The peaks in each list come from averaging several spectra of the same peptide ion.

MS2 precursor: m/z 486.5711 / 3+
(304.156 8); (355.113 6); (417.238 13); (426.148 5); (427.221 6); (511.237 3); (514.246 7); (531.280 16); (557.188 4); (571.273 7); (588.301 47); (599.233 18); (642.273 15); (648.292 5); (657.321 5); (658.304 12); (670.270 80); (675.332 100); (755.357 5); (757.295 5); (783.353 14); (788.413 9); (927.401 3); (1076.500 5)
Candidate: MLHC[Carbamidomethyl]GAISGNIER (very high)
Mods: carbamidomethylation on C4 | Theoretical neutral mass: 1456.6915 Da | Cleavages seen: 8 of 12 | Order not shown by the fragments: M1-H3, C4-G5, E12-R13
Matched peaks:
304.156: y2
417.238: y3
531.280: y4
588.301: y5
675.332: y6
788.413: y7
1076.500: y10
599.233: b5
670.270: b6
783.353: b7
927.401: b9
571.273: y5-NH3
657.321: y6-H2O
658.304: y6-NH3
642.273: a6
755.357: a7
355.113: int(HC[Carbamidomethyl]G)
426.148: int(HC[Carbamidomethyl]GA)

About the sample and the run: organism=Zea mays. MS/MS fragmentation: CID.